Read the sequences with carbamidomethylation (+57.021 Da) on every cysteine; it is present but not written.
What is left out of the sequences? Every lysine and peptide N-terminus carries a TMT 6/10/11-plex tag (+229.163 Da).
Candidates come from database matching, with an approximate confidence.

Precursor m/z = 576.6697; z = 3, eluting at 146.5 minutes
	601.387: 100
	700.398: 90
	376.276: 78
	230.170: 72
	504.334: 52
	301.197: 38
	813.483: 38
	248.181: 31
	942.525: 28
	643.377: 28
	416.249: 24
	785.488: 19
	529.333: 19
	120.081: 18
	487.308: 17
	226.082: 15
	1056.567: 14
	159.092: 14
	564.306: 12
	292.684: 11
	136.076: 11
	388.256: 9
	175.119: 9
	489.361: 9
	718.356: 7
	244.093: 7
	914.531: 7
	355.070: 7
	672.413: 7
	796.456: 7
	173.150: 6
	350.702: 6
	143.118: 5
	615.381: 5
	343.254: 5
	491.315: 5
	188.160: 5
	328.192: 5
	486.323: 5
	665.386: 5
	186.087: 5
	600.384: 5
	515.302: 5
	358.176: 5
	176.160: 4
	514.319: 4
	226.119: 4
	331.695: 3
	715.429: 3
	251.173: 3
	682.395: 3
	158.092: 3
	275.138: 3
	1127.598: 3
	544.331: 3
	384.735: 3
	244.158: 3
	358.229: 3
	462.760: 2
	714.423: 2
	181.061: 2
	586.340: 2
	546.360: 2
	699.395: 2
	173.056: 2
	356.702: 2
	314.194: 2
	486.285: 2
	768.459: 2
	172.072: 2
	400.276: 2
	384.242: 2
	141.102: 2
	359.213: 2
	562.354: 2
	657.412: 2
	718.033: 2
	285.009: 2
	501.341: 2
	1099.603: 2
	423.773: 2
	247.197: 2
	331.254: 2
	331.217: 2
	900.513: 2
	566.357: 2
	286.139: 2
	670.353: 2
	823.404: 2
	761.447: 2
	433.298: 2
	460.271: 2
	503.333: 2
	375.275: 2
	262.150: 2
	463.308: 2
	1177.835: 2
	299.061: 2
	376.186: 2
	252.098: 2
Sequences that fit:
* WLNGLENAPQK [probable, 90%]
Elemental formula: C73[13C]8H128N18[15N]2O21; Mass error: +5.8 ppm; Explained intensity: 72%; Bonds covered: 10 of 10; Source protein: Sestrin-1 (SESN1, Q9Y6P5); Organism: Homo sapiens
Peak annotations: 376.276 (y1+) | 504.334 (y2+) | 601.387 (y3+) | 301.197 (y3++) | 416.249 (b1+) | 529.333 (b2+) | 643.377 (b3+) | 700.398 (b4+) | 813.483 (b5+) | 942.525 (b6+) | 1056.567 (b7+) | 1127.598 (b8+) | 486.323 (y2-H2O+) | 487.308 (y2-NH3+) | 244.158 (y2-NH3++) | 292.684 (y3-NH3++) | 796.456 (b5-NH3+) | 388.256 (a1+) | 501.341 (a2+) | 615.381 (a3+) | 785.488 (a5+) | 914.531 (a6+) | 1099.603 (a8+) | 158.092 (NA-CO internal) | 172.072 (NG internal) | 186.087 (NA internal) | 226.082 (EN-H2O internal) | 226.119 (PQ internal) | 244.093 (EN internal) | 159.092 (W immonium) | 230.170 (whole tag)

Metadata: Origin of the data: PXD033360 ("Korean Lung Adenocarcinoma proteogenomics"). Source species: Homo sapiens. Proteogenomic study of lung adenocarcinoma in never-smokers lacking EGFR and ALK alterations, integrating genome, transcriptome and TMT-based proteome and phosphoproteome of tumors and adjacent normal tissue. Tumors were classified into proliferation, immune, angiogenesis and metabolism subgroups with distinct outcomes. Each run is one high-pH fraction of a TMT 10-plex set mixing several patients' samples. The sample: material: lung tissue; clinical group: never-smoker lung adenocarcinoma without EGFR or ALK alteration; extract: tryptic peptides, high-pH reversed-phase fraction, global proteome; fraction: 10. Proteolytic enzyme: trypsin. Instrument: Q Exactive, HCD.